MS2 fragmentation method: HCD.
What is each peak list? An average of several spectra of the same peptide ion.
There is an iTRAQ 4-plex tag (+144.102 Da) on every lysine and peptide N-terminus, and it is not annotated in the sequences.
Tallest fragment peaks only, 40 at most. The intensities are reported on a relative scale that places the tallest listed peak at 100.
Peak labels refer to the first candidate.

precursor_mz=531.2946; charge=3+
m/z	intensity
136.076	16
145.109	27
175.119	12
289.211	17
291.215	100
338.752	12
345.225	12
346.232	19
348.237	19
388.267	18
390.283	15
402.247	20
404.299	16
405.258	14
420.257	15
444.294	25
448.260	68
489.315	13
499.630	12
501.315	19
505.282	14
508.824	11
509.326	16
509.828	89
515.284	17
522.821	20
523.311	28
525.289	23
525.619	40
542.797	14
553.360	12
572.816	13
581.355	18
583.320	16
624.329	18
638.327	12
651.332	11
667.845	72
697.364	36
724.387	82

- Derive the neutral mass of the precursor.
  It is 1590.862 Da, since (m/z − 1.00728) × 3 gives that value.

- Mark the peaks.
  y1+ +K at 291.215, y2+ +E at 420.257, y3+ +Y at 583.320, y4+ +N at 697.364, y6++ +KD at 542.797, y7++ +Y at 624.329, y8++ +S at 667.845, b2+ +LS at 345.225, b5++ +YKD at 448.260, b6++ +N at 505.282, b8++ +YE at 651.332, y2-H2O+ at 402.247, prec-H2O+++ at 525.289, prec-NH3+++ at 525.619, internal-SYKD at 638.327, imm(Y) at 136.076, whole tag at 145.109

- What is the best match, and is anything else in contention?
  * LSYKDNYEK (prob. 0.99)

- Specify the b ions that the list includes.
  b2, b5, b6 and b8.

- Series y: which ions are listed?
  y1, y2, y3, y4, y6, y7 and y8.

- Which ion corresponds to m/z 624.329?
  The ion observed at m/z 624.329 is y7++. It represents the last 7 residues (YKDNYEK), charge 2+.